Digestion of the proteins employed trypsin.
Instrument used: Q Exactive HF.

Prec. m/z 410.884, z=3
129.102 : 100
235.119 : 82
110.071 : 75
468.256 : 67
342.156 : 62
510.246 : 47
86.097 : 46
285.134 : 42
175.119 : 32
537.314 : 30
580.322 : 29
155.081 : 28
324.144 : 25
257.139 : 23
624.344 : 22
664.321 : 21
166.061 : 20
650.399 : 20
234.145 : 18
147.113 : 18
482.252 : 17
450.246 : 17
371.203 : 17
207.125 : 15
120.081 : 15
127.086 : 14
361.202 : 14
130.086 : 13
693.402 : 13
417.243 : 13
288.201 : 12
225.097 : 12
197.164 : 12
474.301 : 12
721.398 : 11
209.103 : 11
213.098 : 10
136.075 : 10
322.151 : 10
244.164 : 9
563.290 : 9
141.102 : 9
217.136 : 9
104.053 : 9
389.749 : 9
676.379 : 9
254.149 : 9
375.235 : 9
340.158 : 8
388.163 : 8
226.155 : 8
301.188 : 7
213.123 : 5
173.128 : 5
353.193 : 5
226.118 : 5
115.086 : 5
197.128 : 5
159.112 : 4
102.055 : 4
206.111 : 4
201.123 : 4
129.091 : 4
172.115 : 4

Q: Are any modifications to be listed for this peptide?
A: No modification to report.

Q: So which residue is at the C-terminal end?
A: Lysine (K).

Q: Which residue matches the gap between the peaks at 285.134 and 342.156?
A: Delta = 57.022; match: glycine (G) (residue mass 57.021).

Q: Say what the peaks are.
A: 110.071 [imm H], 120.081 [imm F], 127.086 [int(GP-CO)], 129.102 [y1-H2O], 130.086 [y1-NH3], 147.113 [y1], 155.081 [int(GP)], 197.128 [int(VP)], 207.125 [int(PH-CO)], 225.097 [int(HS)], 226.118 [y4-NH3 2+], 234.145 [y2], 235.119 [int(PH)], 254.149 [int(PGV)], 257.139 [a2], 285.134 [b2], 322.151 [int(PHS)], 324.144 [b3-H2O], 342.156 [b3], 353.193 [y3-H2O], 361.202 [y7 2+], 371.203 [y3], 450.246 [y4-H2O], 468.256 [y4], 482.252 [a5], 510.246 [b5], 624.344 [y6], 664.321 [b7], 721.398 [y7]

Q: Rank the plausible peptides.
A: HFGPAPGVPHSK
Certainty: 0.99
Other candidates: none

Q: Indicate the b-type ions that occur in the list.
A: b2, b3, b5 and b7.